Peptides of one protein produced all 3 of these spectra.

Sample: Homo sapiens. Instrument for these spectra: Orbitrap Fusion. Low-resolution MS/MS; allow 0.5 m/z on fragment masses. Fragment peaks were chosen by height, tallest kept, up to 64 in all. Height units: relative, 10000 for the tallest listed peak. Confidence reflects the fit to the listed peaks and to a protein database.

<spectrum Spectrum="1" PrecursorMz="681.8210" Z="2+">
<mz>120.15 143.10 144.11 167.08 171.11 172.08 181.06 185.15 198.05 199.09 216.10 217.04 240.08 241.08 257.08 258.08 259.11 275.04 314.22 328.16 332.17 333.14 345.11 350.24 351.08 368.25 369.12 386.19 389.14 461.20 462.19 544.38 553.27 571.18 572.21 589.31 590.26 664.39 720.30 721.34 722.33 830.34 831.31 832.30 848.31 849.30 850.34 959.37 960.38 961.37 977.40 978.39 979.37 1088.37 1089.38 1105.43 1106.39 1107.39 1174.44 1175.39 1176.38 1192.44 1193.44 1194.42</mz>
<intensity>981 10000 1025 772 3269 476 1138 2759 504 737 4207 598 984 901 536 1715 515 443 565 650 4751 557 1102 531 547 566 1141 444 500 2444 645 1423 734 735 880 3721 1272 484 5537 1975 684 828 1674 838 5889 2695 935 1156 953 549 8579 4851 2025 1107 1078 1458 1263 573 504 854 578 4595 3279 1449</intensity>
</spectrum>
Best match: GISQEQMQEFR[Label:13C(6)15N(4)] [confident]
Interpreted peaks:
120.15: immonium F
143.10: a2
167.08: y1-H2O
171.11: b2
185.15: y1
240.08: b3-H2O
258.08: b3
314.22: y2-H2O
332.17: y2
368.25: b4-H2O
369.12: b4-NH3
386.19: b4
461.20: y3
462.19: y3 isotope
544.38: y8-H2O^2
553.27: y8^2
571.18: y4-H2O
572.21: y4-NH3
589.31: y4
590.26: y4 isotope
720.30: y5
721.34: y5 isotope
830.34: y6-H2O
831.31: y6-NH3
832.30: y6-NH3 isotope
848.31: y6
849.30: y6 isotope
959.37: y7-H2O
977.40: y7
978.39: y7 isotope
1088.37: y8-NH3
1105.43: y8
1106.39: y8 isotope
1174.44: y9-H2O
1175.39: y9-NH3
1176.38: y9-NH3 isotope
1192.44: y9
1193.44: y9 isotope

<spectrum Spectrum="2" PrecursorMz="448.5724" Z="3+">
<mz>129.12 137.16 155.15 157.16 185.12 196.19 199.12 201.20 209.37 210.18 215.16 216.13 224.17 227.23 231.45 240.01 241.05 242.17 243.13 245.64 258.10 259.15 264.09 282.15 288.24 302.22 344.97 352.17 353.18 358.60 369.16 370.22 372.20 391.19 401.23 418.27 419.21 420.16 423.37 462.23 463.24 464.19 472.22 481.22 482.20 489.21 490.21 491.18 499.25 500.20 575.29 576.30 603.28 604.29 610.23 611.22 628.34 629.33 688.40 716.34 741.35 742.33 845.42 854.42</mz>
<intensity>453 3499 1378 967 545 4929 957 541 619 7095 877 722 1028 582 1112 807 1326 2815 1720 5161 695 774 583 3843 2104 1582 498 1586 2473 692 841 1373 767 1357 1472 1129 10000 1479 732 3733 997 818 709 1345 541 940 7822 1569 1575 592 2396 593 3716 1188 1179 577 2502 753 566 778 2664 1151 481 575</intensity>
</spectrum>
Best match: R[Label:13C(6)15N(4)]DHALLEEQSK[Label:13C(6)15N(2)] [confident]
Interpreted peaks:
137.16: y1-H2O
155.15: y1
210.18: b3^2
224.17: y2-H2O
242.17: y2
245.64: b4^2
264.09: b2-H2O
282.15: b2
302.22: b5^2
352.17: y3-H2O
353.18: y3-NH3
370.22: y3
391.19: a3
401.23: b3-H2O
419.21: b3
420.16: b3 isotope
423.37: b7^2
462.23: a4
472.22: b4-H2O
481.22: y4-H2O
490.21: b4
491.18: b4 isotope
499.25: y4
500.20: y4 isotope
603.28: b5
604.29: b5 isotope
628.34: y5
629.33: y5 isotope
716.34: b6
741.35: y6
742.33: y6 isotope
845.42: b7
854.42: y7

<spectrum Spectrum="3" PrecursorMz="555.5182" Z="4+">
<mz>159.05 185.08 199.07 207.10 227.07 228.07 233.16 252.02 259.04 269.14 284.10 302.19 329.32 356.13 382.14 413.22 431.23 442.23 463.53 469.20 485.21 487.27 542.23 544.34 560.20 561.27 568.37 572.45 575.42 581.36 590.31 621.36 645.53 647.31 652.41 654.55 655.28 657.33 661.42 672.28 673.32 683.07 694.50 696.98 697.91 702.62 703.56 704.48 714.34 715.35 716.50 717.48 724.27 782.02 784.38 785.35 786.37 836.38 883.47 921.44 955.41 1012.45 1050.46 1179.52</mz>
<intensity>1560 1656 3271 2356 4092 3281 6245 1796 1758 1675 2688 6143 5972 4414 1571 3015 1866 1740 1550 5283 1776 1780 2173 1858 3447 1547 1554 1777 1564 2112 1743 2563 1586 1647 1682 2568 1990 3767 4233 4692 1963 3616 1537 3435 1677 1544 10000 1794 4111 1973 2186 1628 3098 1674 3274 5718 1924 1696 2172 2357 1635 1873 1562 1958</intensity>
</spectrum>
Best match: ASFNHFDK[Label:13C(6)15N(2)]DHGGALGPEEFK[Label:13C(6)15N(2)] [confident]
Interpreted peaks:
159.05: b2
284.10: y2-H2O
302.19: y2
329.32: y5^2
431.23: y3
542.23: y4-H2O
560.20: y4
561.27: y4 isotope
575.42: y11^2
652.41: b12-H2O^2
657.33: y5
661.42: b12^2
696.98: b13^2
714.34: y6
715.35: y6 isotope
782.02: b15^2
955.41: y9 or b8
1012.45: y10

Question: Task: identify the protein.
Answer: Alpha-actinin-4 (ACTN4, O43707).

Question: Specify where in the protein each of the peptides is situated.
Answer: RDHALLEEQSK (633-643), GISQEQMQEFR (761-771), ASFNHFDKDHGGALGPEEFK (772-791).

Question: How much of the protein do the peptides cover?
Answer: The sequence coverage is 42 of 911 residues, equal to 5%.